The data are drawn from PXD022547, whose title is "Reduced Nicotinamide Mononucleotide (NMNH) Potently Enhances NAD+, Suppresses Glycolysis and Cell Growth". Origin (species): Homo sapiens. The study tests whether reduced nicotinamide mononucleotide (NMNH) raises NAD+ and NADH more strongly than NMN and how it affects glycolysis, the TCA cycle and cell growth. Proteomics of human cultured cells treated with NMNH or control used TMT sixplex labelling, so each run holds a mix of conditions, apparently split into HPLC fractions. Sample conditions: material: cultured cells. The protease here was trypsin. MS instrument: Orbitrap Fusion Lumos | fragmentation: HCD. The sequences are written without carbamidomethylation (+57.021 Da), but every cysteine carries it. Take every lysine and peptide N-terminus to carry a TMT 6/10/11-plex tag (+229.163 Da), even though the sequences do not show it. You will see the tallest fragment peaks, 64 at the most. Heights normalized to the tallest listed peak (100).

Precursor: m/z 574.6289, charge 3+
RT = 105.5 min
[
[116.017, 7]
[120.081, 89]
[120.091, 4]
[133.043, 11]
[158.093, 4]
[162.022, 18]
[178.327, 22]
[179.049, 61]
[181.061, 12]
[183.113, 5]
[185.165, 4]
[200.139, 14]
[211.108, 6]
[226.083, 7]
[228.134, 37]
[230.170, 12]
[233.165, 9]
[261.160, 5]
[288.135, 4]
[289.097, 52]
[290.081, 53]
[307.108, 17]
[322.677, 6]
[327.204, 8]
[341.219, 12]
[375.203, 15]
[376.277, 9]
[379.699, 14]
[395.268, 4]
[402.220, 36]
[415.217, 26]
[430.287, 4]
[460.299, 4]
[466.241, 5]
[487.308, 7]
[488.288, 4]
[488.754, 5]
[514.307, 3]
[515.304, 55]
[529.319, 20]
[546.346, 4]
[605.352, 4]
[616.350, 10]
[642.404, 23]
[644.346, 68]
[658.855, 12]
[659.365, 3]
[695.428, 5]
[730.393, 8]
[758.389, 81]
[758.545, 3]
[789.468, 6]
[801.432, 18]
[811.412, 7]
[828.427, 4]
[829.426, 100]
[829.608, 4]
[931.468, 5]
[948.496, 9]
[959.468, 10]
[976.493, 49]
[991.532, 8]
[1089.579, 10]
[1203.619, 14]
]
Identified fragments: 179.05 y1 +C, 307.11 y2 +Q, 402.22 b2 +GD, 515.30 b3 +L, 644.35 b4 +E, 758.39 b5 +N, 829.43 b6 +A, 976.49 b7 +F, 1089.58 b8 +L, 1203.62 b9 +N, 289.10 y2-H2O, 290.08 y2-NH3, 811.41 b6-H2O, 959.47 b7-NH3, 487.31 a3, 616.35 a4, 730.39 a5, 801.43 a6, 948.50 a7, 200.14 internal LN-CO, 228.13 internal LN, 233.17 internal FL-CO, 261.16 internal FL, 327.20 internal NLV, 341.22 internal LNL, 375.20 internal FLN, 488.29 internal FLNL, 120.08 imm(F), 133.04 imm(C(cam)), 230.17 intact tag
Assignment: GDLENAFLNLVQC
Conf.: almost certain
Close rivals: nothing close
Modified residues: only the fixed ones; Elemental formula: C72[13C]4H121N18[15N]O24S; Theoretical neutral mass: 1720.8657 Da; Matched intensity: 77%; Bond coverage: 10 of 12; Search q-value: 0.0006; Precursor neutral mass: 1720.865 Da; Order taken from the database: G1-D2, L10-V11